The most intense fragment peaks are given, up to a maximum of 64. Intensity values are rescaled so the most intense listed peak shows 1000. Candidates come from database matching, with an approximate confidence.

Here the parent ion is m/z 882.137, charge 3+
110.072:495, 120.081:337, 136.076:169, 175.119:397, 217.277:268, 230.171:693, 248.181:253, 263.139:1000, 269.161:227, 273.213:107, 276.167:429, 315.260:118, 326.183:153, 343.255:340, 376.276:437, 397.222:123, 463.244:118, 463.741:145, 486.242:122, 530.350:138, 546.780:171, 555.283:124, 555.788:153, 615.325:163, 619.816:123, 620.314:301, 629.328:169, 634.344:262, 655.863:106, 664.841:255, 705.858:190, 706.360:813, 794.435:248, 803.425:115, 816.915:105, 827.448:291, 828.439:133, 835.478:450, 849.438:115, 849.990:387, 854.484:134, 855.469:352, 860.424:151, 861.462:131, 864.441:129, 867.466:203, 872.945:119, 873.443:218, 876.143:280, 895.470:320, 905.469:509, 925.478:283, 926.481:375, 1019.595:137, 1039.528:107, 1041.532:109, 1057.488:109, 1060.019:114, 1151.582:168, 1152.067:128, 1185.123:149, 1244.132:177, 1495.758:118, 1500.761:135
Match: unidentified
Observed mass: 2643.389 Da

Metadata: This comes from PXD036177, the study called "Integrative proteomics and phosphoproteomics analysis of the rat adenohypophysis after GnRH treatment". Biological source: Rattus norvegicus. Sample details: material: adenohypophysis; multiplexed conditions: negative control and GnRH (gonadorelin) treated. Protein cleavage by trypsin. Measured on Q Exactive HF (HCD).